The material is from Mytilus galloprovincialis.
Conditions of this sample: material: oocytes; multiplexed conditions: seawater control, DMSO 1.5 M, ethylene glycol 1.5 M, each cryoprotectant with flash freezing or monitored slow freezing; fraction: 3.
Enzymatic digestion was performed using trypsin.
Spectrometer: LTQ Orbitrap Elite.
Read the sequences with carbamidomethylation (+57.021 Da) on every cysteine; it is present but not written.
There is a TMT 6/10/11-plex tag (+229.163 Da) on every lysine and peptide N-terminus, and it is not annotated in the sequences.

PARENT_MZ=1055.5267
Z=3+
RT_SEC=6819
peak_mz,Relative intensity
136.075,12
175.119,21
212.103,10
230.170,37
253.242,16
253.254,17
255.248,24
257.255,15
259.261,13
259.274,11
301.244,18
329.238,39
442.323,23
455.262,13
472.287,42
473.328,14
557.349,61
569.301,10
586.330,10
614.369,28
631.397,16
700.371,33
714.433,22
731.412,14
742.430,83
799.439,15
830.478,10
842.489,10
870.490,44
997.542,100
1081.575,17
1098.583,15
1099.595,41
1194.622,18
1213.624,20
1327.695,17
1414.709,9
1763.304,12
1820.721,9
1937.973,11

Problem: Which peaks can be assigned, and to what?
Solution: 136.08 (imm. Y), 175.12 (y1), 212.10 (internal NP), 230.17 (whole tag), 301.24 (a1), 329.24 (b1), 442.32 (b2), 455.26 (y4-NH3), 472.29 (y4), 557.35 (b3), 569.30 (y5-NH3), 586.33 (y5), 614.37 (b4), 700.37 (y6), 714.43 (a5), 742.43 (b5), 799.44 (y7), 842.49 (a6), 870.49 (b6), 997.54 (y9), 1081.58 (b8-H2O), 1098.58 (y10), 1099.60 (b8), 1194.62 (y11-H2O), 1327.70 (b10)

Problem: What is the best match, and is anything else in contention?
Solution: VIN(+0.98)GQQQTIDSSSSNYNTPTVNNPSLR [very strong, 99%]

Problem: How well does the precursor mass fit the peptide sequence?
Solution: The calculated value is m/z 1055.5268, and the resulting error is -0.1 ppm.

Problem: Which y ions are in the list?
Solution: y1, y4, y5, y6, y7, y9 and y10.

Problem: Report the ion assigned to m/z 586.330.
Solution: The ion y5 accounts for m/z 586.330: the last 5 residues (NPSLR), charge 1+.